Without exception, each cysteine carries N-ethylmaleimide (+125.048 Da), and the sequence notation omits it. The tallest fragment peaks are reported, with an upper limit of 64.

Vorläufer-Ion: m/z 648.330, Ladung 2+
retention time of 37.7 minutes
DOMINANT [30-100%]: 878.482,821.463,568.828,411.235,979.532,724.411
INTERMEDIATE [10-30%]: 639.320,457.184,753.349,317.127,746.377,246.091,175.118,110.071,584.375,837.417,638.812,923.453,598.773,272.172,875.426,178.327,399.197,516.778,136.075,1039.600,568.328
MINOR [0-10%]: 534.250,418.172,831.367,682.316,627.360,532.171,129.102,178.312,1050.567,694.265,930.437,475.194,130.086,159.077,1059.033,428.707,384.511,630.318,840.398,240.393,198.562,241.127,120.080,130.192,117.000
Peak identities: 159.077 is internal TG | 175.118 is y1 | 246.091 is b3 | 272.172 is y2 | 317.127 is b4 | 411.235 is y8(2+) | 418.172 is b5 | 457.184 is b6-18 | 475.194 is b6 | 516.778 is y11-18(2+) | 627.360 is y6 | 639.320 is precursor-18(2+) | 724.411 is y7 | 821.463 is y8 | 878.482 is y9 | 979.532 is y10 | 1050.567 is y11
Peptide call: GGMATGPPGAINPR, probability 99%
Modifications: none; Formula: C54H90N18O17S; Theoretical neutral mass: 1294.6452 Da; Share of listed intensity explained: 54%; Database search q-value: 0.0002; Protein match: Uncharacterized protein (FGENESH: predicted gene_9.258, A0A0K3CPD6); Order taken from the database: G1-M3, G9-N12

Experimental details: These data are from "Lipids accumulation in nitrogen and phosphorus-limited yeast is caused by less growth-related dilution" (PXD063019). Species in the dataset: Yarrowia lipolytica and Rhodotorula toruloides. Protease used: trypsin. MS/MS fragmentation: HCD.